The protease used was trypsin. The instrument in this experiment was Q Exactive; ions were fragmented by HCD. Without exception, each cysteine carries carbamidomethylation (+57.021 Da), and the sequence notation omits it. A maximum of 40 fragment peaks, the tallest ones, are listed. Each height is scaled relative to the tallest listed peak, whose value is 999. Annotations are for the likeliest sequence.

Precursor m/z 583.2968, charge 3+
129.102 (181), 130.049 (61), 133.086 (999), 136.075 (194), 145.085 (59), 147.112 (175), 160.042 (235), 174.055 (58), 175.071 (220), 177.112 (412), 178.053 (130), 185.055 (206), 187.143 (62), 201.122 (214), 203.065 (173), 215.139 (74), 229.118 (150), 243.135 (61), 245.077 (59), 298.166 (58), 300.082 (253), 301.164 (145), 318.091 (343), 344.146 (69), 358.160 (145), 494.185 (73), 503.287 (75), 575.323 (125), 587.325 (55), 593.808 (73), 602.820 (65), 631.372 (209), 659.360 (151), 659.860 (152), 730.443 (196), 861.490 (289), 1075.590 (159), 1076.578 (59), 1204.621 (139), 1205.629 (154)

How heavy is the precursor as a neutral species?
1746.869 Da, from (m/z − 1.00728) × 3.

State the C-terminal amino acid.
The residue is lysine (K).

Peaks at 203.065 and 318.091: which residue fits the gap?
The spacing of 115.026 matches aspartate (D), whose residue mass is 115.027.

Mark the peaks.
147.112 is y1; 503.287 is y4; 631.372 is y5; 730.443 is y6; 861.490 is y7; 1075.590 is y9; 1204.621 is y10; 602.820 is y10^2; 659.360 is y11^2; 203.065 is b2; 318.091 is b3; 129.102 is y1-H2O; 593.808 is y10-H2O^2; 185.055 is b2-H2O; 300.082 is b3-H2O; 175.071 is a2; 201.122 is DI-CO internal; 215.139 is IE-CO internal; 229.118 is DI internal; 243.135 is IE internal; 245.077 is ED internal; 344.146 is EDV internal; 358.160 is IED internal; 659.860 is y11^2 13C; 1205.629 is y10 13C

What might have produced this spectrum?
DSDIIEDVMVKDLQK
Conf.: very high, 99%

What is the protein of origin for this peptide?
Endonuclease domain-containing 1 protein (ENDOD1, O94919), residues 242 to 256.